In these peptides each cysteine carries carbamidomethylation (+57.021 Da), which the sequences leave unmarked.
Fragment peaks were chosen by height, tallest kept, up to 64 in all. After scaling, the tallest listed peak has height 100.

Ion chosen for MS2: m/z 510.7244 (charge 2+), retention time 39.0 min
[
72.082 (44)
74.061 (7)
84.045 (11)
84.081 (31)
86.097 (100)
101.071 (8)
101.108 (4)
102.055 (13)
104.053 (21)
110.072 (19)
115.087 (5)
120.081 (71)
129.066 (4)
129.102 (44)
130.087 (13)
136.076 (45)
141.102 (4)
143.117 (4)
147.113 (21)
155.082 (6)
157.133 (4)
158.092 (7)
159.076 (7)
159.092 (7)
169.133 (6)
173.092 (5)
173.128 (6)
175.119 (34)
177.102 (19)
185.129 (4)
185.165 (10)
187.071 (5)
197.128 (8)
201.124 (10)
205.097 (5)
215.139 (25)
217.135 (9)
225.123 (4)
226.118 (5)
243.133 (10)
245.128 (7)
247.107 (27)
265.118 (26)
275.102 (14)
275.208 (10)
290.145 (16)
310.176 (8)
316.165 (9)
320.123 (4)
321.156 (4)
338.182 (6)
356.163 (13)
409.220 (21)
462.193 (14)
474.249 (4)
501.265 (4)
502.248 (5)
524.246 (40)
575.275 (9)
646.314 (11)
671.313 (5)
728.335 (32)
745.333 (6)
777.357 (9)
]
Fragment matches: [(175.12, "y1 +R"), (338.18, "y2 +Y"), (409.22, "y3 +A"), (524.25, "y4 +D"), (671.31, "y5 +F"), (728.34, "y6 +G"), (158.09, "y1-NH3"), (321.16, "y2-NH3"), (275.10, "b2-H2O"), (102.06, "a1"), (265.12, "a2"), (320.12, "int. GFD"), (84.05, "immonium E-H2O"), (120.08, "immonium F"), (136.08, "immonium Y")]
Rank 1: EYGFDAYR
Probability: 0.99
Other candidates: nothing close
Formula: C47H61N11O15 | Calculated mass: 1019.4349 Da | Backbone bonds with an ion: 6 of 7 | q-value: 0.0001 | Source protein: Peptidase, M3 (Thimet oligopeptidase) family (MXAN_7104, Q1CWK6) | Protein positions: 631-638 | Organism: Myxococcus xanthus | Measured neutral mass: 1019.434 Da

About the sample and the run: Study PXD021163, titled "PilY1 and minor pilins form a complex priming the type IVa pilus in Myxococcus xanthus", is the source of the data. The specimen is from Myxococcus xanthus DK 1622. Recorded for this sample: strain: DK1622 derivative. Protein cleavage by trypsin. The peptides were measured on Q Exactive.